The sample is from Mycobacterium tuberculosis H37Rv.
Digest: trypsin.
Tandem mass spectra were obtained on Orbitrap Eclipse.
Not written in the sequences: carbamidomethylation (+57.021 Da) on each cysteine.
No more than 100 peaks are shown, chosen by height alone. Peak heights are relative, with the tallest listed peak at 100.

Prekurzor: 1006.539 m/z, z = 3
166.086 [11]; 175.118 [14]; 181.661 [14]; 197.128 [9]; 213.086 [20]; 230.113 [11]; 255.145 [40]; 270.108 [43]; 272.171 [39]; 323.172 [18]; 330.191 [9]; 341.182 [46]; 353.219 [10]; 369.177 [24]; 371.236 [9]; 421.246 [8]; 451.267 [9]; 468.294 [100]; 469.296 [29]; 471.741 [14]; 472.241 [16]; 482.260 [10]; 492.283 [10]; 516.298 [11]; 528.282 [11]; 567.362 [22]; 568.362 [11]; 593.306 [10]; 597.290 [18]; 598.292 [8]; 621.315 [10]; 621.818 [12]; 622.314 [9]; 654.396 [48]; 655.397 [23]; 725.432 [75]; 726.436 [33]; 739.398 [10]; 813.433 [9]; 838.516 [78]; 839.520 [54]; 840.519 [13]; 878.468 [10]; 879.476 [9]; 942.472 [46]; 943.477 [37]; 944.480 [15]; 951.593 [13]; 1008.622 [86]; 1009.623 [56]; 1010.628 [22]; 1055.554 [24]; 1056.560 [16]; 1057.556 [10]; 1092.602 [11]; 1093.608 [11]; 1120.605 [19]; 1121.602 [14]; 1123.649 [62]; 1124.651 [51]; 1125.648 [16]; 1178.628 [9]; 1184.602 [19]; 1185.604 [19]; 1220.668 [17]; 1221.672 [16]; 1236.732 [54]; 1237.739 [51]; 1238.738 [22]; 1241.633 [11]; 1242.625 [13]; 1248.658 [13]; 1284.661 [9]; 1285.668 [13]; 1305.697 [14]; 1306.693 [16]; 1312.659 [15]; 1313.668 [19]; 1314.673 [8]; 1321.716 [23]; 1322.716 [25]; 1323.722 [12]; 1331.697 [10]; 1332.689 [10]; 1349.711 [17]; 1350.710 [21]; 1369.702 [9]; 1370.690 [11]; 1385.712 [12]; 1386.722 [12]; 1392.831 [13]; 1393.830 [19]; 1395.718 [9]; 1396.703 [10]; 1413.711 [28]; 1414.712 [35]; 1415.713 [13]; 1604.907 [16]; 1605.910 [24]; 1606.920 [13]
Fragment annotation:
ion	m/z
y1	175.12
y2	272.17
y3	371.24
y4	468.29
y5	567.36
y6	654.40
y7	725.43
y8	838.52
y9	951.59
y10	1008.62
y11	1123.65
y12	1236.73
y14	1392.83
y16	1604.91
b4	516.30
b7	813.43
b8	942.47
b8 2+	471.74
b9	1055.55
b9 2+	528.28
b10	1184.60
b11	1241.63
b11 2+	621.32
b12	1312.66
b13	1413.71
y2-NH3	255.15
y4-NH3	451.27
b10-CH4SO	1120.61
b12-CH4SO	1248.66
b13-CH4SO	1349.71
a12	1284.66
a13	1385.71
internal VP	197.13
internal PD	213.09
internal GAT	230.11
internal PDG	270.11
internal PDGV	369.18
internal PDGVL	482.26
internal PDGVLD	597.29
y4 13C	469.30
b8 2+ 13C	472.24
y5 13C	568.36
internal PDGVLD 13C	598.29
b11 2+ 13C	621.82
b11 2+ 13C2	622.31
y6 13C	655.40
y7 13C	726.44
y8 13C	839.52
y8 13C2	840.52
b8 13C	943.48
b8 13C2	944.48
y10 13C	1009.62
y10 13C2	1010.63
b9 13C	1056.56
b9 13C2	1057.56
b10-CH4SO 13C	1121.60
y11 13C	1124.65
y11 13C2	1125.65
b10 13C	1185.60
y12 13C	1237.74
y12 13C2	1238.74
b11 13C	1242.63
a12 13C	1285.67
b12 13C	1313.67
b12 13C2	1314.67
b13-CH4SO 13C	1350.71
a13 13C	1386.72
y14 13C	1393.83
b13 13C	1414.71
b13 13C2	1415.71
y16 13C	1605.91
y16 13C2	1606.92
Sequence: VM[+15.9949]LRPEAELEGATPDGVLDGILASVPVPR
Est. probability: 0.99
Modifications: oxidation on M2
Monoisotopic mass: 3016.5903 Da
Share of listed intensity explained: 83%
Cleavages seen: 21 of 28
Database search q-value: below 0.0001
Protein's organism: Mycobacterium tuberculosis
Measured neutral mass: 3016.595 Da
Order not shown by the fragments: V1-R4, P5-A7, P14-D15, G16-V17